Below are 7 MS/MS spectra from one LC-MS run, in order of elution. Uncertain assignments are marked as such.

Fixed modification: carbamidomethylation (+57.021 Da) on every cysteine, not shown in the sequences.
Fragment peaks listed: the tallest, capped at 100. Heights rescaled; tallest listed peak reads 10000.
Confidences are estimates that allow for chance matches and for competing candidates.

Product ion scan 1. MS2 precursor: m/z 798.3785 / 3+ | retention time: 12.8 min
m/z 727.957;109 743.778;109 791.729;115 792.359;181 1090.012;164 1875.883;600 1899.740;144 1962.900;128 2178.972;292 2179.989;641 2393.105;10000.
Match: TLSESPTQTSDVSPSADEETRR
Estimated confidence: 60%
Annotated peaks:
* 792.359 = precursor-H2O(3+)
* 1090.012 = y20(2+)
* 1875.883 = y17
* 1962.900 = y18
* 2178.972 = y20
* 2179.989 = y20 iso1
* 2393.105 = precursor

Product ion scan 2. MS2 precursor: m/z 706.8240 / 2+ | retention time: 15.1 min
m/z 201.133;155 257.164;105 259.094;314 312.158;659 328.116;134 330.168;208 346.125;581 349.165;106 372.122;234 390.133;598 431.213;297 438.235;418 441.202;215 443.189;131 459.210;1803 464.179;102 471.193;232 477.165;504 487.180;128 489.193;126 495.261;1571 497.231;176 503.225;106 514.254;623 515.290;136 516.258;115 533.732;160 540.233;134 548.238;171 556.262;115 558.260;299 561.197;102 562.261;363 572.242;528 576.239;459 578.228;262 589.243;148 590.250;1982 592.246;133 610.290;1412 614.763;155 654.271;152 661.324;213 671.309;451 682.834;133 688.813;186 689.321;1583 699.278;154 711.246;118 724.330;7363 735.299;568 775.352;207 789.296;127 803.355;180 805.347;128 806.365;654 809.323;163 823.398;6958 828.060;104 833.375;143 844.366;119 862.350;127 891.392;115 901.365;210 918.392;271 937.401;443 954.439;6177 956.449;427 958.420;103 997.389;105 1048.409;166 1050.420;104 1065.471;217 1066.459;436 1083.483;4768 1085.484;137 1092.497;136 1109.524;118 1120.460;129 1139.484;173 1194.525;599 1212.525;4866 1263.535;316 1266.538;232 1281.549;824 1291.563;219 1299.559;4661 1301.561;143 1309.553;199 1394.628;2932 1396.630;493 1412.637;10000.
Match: LSEEMVNDGYQK
Estimated confidence: 99%
Bonds covered: 10 of 11 | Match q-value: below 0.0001 | Residues whose order the peaks leave open: Y10-Q11
Annotated peaks:
* 257.164 = y2-H2O
* 259.094 = internal EE
* 312.158 = b3-H2O
* 328.116 = internal SEE-H2O
* 330.168 = b3
* 346.125 = internal SEE
* 372.122 = internal EEM-H2O
* 390.133 = internal EEM
* 431.213 = a4
* 438.235 = y3
* 441.202 = b4-H2O
* 459.210 = b4
* 464.179 = internal DGYQ
* 477.165 = internal SEEM
* 495.261 = y4
* 533.732 = y9-NH3(2+)
* 562.261 = a5
* 572.242 = b5-H2O
* 590.250 = b5
* 610.290 = y5
* 661.324 = a6
* 671.309 = b6-H2O
* 689.321 = b6
* 724.330 = y6
* 806.365 = y7-NH3
* 823.398 = y7
* 901.365 = b8-NH3
* 918.392 = b8
* 954.439 = y8
* 1065.471 = y9-H2O
* 1066.459 = y9-NH3
* 1083.483 = y9
* 1120.460 = b10-H2O
* 1194.525 = y10-H2O
* 1212.525 = y10
* 1266.538 = b11
* 1281.549 = y11-H2O
* 1299.559 = y11
* 1412.637 = precursor

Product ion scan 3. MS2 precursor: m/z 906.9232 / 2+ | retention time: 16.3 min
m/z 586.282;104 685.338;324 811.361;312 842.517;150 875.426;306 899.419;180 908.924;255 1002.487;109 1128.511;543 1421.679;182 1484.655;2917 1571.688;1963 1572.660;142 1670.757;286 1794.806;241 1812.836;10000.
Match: AAVSPCVGM[Oxidation]ISSCQTTK
Estimated confidence: 90%
Bonds covered: 5 of 16 | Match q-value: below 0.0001 | Residues whose order the peaks leave open: P5-V7, G8-I10, S11-K17
Annotated peaks:
* 685.338 = b7
* 811.361 = y7
* 1002.487 = b10
* 1128.511 = y10
* 1484.655 = y13
* 1571.688 = y14
* 1670.757 = y15
* 1812.836 = precursor

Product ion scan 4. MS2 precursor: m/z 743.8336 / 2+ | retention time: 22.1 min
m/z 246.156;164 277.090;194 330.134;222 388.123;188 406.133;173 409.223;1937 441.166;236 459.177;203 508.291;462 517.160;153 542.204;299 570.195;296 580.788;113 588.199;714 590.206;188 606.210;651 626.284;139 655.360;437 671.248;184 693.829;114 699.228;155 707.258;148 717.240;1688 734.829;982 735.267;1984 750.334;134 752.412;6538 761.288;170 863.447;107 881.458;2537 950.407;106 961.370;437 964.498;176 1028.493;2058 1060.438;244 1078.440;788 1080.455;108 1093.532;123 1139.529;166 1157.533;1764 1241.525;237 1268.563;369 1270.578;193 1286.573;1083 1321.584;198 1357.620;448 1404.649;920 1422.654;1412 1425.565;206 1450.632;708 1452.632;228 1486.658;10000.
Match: EAEEM[Oxidation]EPFVYAR
Estimated confidence: 99%
Bonds covered: 10 of 11 | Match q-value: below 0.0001 | Protein: Histone-lysine N-methyltransferase (AM587_10011003, W2N658) | Residues whose order the peaks leave open: A11-R12
Annotated peaks:
* 246.156 = y2
* 330.134 = b3
* 406.133 = internal EEM[Oxidation]
* 409.223 = y3
* 441.166 = b4-H2O
* 459.177 = b4
* 508.291 = y4
* 588.199 = b5-H2O
* 606.210 = b5
* 655.360 = y5
* 707.258 = a6
* 717.240 = b6-H2O
* 734.829 = precursor-H2O(2+)
* 735.267 = b6
* 752.412 = y6
* 863.447 = y7-H2O
* 881.458 = y7
* 961.370 = b8-H2O
* 964.498 = y8-CH4SO
* 1028.493 = y8
* 1060.438 = b9-H2O
* 1078.440 = b9
* 1093.532 = y9-CH4SO
* 1139.529 = y9-H2O
* 1157.533 = y9
* 1241.525 = b10
* 1268.563 = y10-H2O
* 1286.573 = y10
* 1357.620 = y11
* 1486.658 = precursor

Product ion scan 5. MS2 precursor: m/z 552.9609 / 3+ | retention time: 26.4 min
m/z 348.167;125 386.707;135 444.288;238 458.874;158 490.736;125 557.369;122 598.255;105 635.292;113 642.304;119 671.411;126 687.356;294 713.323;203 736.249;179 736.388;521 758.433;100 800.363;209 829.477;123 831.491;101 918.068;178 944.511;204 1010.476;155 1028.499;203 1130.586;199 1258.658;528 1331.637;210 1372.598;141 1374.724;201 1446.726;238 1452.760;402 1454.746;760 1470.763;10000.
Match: SVPDKWDASNIPSLK
Estimated confidence: 99%
Bonds covered: 10 of 14 | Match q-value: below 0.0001 | Protein: WW domain-containing oxidoreductase (AM587_10010599, W2IX49) | Residues whose order the peaks leave open: S1-V2, P12-K15
Annotated peaks:
* 444.288 = y4
* 557.369 = y5
* 671.411 = y6
* 687.356 = y12(2+)
* 713.323 = internal PDKWDA
* 758.433 = y7
* 829.477 = y8
* 944.511 = y9
* 1130.586 = y10
* 1258.658 = y11
* 1452.760 = y13-H2O
* 1470.763 = y13

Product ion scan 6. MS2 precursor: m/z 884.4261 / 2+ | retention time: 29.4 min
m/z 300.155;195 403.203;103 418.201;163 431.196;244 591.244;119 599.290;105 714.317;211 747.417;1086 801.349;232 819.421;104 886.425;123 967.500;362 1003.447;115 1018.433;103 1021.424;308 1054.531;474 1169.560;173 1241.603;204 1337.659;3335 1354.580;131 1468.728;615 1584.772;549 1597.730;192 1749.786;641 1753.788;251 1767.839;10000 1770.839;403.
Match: LGEMPADSGYPAYLGAR
Estimated confidence: 90%
Bonds covered: 7 of 16 | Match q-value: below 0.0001 | Protein: H(+)-transporting two-sector ATPase (AM587_10013361, W2I7V0) | Residues whose order the peaks leave open: L1-G2, P5-A6, G9-Y10, P11-R17
Annotated peaks:
* 300.155 = b3
* 403.203 = a4
* 431.196 = b4
* 591.244 = internal PADSGY
* 599.290 = b6
* 714.317 = b7
* 747.417 = y7
* 801.349 = b8
* 967.500 = y9
* 1021.424 = b10
* 1054.531 = y10
* 1169.560 = y11
* 1337.659 = y13
* 1597.730 = y15
* 1767.839 = precursor

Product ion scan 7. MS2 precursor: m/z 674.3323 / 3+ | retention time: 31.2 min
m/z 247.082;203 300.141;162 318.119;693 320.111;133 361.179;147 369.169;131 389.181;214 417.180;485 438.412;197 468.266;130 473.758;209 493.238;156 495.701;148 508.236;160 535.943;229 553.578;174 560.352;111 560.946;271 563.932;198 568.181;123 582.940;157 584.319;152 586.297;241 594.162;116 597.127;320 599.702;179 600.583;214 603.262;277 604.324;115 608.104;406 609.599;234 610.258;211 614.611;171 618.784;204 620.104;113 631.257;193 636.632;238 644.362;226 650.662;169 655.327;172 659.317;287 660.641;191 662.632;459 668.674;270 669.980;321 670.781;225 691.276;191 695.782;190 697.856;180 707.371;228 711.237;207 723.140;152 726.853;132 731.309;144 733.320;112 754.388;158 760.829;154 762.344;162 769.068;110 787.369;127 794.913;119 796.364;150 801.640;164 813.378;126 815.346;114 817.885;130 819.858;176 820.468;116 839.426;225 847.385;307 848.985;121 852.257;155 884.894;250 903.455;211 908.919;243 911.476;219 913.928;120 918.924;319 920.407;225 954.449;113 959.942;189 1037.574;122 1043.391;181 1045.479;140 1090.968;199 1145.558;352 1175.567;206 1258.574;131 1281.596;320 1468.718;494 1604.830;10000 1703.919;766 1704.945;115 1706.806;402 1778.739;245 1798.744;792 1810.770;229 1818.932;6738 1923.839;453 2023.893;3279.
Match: AMDVPILHVNGDDPDSVVK
Estimated confidence: 90%
Bonds covered: 9 of 18 | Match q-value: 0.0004 | Residues whose order the peaks leave open: H8-V9, N10-D13, P14-K19
Annotated peaks:
* 417.180 = b4
* 560.352 = internal PILHV
* 644.362 = y6
* 650.662 = y18(3+)
* 668.674 = precursor-NH3(3+)
* 697.856 = y13(2+)
* 754.388 = y14(2+)
* 1045.479 = y10
* 1281.596 = y12
* 1604.830 = y15
* 1703.919 = y16
* 1818.932 = y17

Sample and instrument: Sampled organism(s): Phytophthora nicotianae. Recorded for this sample: material: zoospore flagella membrane fraction; time: zoospore stage; medium: V8 liquid medium, then 2% water agar for 7 days, zoospores released in water; extract: membrane-enriched (Mem-PER), SDS-PAGE gel band in-gel tryptic digest. Proteolysis was carried out with trypsin. Acquisition instrument: timsTOF Pro.